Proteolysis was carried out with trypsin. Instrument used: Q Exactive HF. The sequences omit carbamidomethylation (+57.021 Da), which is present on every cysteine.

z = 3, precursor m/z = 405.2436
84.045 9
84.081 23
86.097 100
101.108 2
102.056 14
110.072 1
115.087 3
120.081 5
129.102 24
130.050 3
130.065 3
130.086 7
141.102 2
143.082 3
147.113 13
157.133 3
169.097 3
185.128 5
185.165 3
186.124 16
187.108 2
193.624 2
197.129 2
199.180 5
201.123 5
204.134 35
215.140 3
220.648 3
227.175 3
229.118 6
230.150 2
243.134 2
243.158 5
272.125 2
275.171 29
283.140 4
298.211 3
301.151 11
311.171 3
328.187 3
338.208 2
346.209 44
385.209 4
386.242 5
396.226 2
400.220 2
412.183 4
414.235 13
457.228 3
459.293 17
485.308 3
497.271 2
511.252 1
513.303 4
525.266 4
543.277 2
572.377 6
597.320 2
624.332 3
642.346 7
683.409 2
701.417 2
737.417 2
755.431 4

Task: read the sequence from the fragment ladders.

The precursor has m/z 405.2436 and charge 3+, which gives a neutral mass of 1212.709 Da.

y ladder (C-terminus first), start = water + proton (19.018):
y1 147.113: +128.095 = K
y2 204.134: +57.021 = G
y3 275.171: +71.037 = A
y4 346.209: +71.038 = A
y5 459.293: +113.084 = L/I
y6 572.377: +113.084 = L/I
y7 701.417: +129.040 = E
Last y -> MH+ (whole peptide): 512.30 = a gap that this step does not resolve

With a proton (1.007) as the starting point, the b ladder from the N-terminus reads:
b2 186.124: +185.117 = a gap that fits G + K (order open)
b3 301.151: +115.027 = D
b4 414.235: +113.084 = L/I
b5 513.303: +99.068 = V
b6 642.346: +129.043 = E
b7 755.431: +113.085 = L/I

Reading, N- to C-terminus: <185.117>DLVELLAAGK (unresolved stretches are given as masses). L is written for L/I.

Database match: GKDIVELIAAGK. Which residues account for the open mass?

- GK: calculated 185.116, observed 185.117
Peptide mass: 1212.708 Da (calculated).

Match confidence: firm
What each peak is: 147.113: y1, 204.134: y2, 275.171: y3, 346.209: y4, 459.293: y5, 230.150: y5++, 572.377: y6, 701.417: y7, 186.124: b2, 301.151: b3, 414.235: b4, 513.303: b5, 642.346: b6, 755.431: b7, 129.102: y1-H2O, 130.086: y1-NH3, 187.108: y2-NH3, 683.409: y7-H2O, 169.097: b2-NH3, 283.140: b3-H2O, 396.226: b4-H2O, 624.332: b6-H2O, 737.417: b7-H2O, 386.242: a4, 485.308: a5, 115.087: AA-CO internal, 143.082: AA internal, 157.133: IA-CO internal, 185.128: IA internal, 199.180: LI-CO internal, 201.123: DI-CO internal, 215.140: EL-CO internal, 227.175: LI internal, 229.118: DI internal, 243.134: EL internal, 298.211: LIA internal, 328.187: DIV internal, 457.228: DIVE internal, 84.045: immonium E-H2O, 84.081: immonium K-NH3, 86.097: immonium L/I, 101.108: immonium K, 102.056: immonium E